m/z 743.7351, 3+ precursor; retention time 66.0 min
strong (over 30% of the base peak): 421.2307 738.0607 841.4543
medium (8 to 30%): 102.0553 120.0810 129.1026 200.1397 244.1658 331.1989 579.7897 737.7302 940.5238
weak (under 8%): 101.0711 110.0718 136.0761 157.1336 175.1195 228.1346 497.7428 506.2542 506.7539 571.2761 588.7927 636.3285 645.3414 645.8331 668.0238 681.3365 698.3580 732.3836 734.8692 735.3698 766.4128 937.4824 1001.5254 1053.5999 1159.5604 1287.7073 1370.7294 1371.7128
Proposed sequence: QVKNNNPFSFLVPPKESQR (very likely)
Molecular formula: C100H157N29O29 | Calculated monoisotopic mass: 2228.1702 Da | Precursor mass error: +5.9 ppm | Matched intensity: 82% | Bond coverage: 8 of 18 | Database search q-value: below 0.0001 | Order taken from the database: Q1-V2, P7-F8, S9-F10, P13-Q18
Peaks accounted for: [(101.07, "a1"), (102.06, "imm(E)"), (120.08, "imm(F)"), (175.12, "y1"), (200.14, "a2"), (228.13, "b2"), (421.23, "y7^2"), (506.25, "b9-H2O^2"), (506.75, "b9-H2O^2+i"), (579.79, "b10-H2O^2"), (588.79, "b10^2"), (636.33, "b11-H2O^2"), (645.34, "b11^2"), (668.02, "y17^3"), (681.34, "b6-NH3"), (698.36, "b6"), (737.73, "p-H2O^3"), (738.06, "p-NH3^3"), (766.41, "y13^2"), (841.45, "y7"), (937.48, "y16^2"), (940.52, "y8"), (1001.53, "y17^2"), (1053.60, "y9"), (1159.56, "b10-NH3"), (1287.71, "y11"), (1370.73, "b12-H2O"), (1371.71, "b12-NH3")]

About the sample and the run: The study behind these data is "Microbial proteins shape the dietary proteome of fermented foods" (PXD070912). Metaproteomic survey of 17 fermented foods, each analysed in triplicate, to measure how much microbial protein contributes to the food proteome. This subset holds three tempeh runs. Recorded for this sample: material: tempeh; extract: SDS lysate, S-Trap tryptic peptides. Cleaved with trypsin. The peptide ions were fragmented by HCD; the mass spectrometer was Orbitrap Exploris 480.